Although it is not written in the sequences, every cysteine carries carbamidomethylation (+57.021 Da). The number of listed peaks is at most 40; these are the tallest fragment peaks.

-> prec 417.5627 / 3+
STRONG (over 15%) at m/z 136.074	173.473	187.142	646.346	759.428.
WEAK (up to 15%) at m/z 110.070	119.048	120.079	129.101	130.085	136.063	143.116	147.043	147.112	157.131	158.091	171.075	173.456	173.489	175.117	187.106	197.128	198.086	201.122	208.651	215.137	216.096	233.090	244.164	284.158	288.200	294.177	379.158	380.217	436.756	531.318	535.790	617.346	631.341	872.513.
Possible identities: {"YNTILDDLRK": "secure"}
Monoisotopic mass: 1249.6667 Da; Precursor error: -0.3 ppm; Share of listed intensity explained: 60%; Observed mass: 1249.666 Da
Peak assignments: 136.074: Imm-Y; 759.428: y6; 187.142: internal TI-CO; 646.346: y5; 129.101: y1-H2O; 531.318: y4; 872.513: y7; 147.112: y1; 380.217: y6++; 215.137: internal TI; 197.128: internal TI-H2O; 198.086: internal NT-H2O; 436.756: y7++; 130.085: y1-NH3; 379.158: b3; 535.790: y9-NH3++; 208.651: y3++; 216.096: internal NT

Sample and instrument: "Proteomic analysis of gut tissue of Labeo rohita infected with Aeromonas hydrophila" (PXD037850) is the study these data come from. Sampled organism(s): Labeo rohita. Digested with trypsin. Precursors were fragmented using HCD; instrument: Orbitrap Fusion.